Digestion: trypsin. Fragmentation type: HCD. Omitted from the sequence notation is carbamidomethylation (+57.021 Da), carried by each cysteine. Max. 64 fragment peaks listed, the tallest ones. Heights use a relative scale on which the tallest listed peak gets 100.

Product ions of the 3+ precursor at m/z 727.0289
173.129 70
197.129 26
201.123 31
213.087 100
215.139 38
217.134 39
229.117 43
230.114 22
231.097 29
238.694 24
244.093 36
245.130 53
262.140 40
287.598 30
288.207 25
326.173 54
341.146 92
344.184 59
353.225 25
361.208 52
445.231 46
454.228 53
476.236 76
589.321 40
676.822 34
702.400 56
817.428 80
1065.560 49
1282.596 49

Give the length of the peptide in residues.
The peptide has 19 residues.

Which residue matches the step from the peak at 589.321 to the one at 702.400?
Spacing 113.079 -> leucine or isoleucine (L/I), residue mass 113.084.

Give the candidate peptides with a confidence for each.
[Acetyl]-TSLTPDQLSETFDLLDVDK - 99%

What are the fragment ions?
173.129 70 int. SL-CO
197.129 26 int. LT-H2O
201.123 31 int. SL
213.087 100 b2-H2O
215.139 38 int. LT
217.134 39 ?
229.117 43 int. DL
230.114 22 ?
231.097 29 b2
238.694 24 ?
244.093 36 int. DQ
245.130 53 ?
262.140 40 y2
287.598 30 ?
288.207 25 ?
326.173 54 b3-H2O
341.146 92 int. PDQ
344.184 59 b3
353.225 25 ?
361.208 52 y3
445.231 46 b4
454.228 53 int. PDQL
476.236 76 y4
589.321 40 y5
676.822 34 ?
702.400 56 y6
817.428 80 y7
1065.560 49 y9
1282.596 49 ?